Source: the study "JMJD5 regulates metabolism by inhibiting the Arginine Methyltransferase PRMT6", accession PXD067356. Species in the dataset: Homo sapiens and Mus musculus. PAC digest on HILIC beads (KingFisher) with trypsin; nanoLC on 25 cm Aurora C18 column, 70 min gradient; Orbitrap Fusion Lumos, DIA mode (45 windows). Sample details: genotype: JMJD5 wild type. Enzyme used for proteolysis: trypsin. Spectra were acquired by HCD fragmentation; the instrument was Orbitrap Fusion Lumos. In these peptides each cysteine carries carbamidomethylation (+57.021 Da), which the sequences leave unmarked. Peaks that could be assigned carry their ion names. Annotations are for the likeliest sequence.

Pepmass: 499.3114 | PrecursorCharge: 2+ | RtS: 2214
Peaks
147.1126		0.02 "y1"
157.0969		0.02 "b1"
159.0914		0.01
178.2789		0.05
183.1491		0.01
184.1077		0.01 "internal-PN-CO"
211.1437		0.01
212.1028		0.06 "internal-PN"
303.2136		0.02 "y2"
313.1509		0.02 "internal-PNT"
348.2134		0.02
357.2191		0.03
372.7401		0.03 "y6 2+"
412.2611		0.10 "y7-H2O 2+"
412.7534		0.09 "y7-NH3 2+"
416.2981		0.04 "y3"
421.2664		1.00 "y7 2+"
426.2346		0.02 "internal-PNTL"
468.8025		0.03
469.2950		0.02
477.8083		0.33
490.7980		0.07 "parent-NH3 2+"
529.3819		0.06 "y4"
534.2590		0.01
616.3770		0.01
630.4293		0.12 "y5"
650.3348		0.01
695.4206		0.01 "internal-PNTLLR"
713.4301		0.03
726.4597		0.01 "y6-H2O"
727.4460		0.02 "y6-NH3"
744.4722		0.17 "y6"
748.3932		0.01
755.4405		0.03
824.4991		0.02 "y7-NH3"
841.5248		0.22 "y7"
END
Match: [Carbamyl]-LPNTLLRK - probable
PTMs: carbamylation on the N-terminus
Theoretical neutral mass: 996.6080 Da
Cleavages seen: 7 of 7
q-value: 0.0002
Measured neutral mass: 996.608 Da
Residues the ladder does not order: none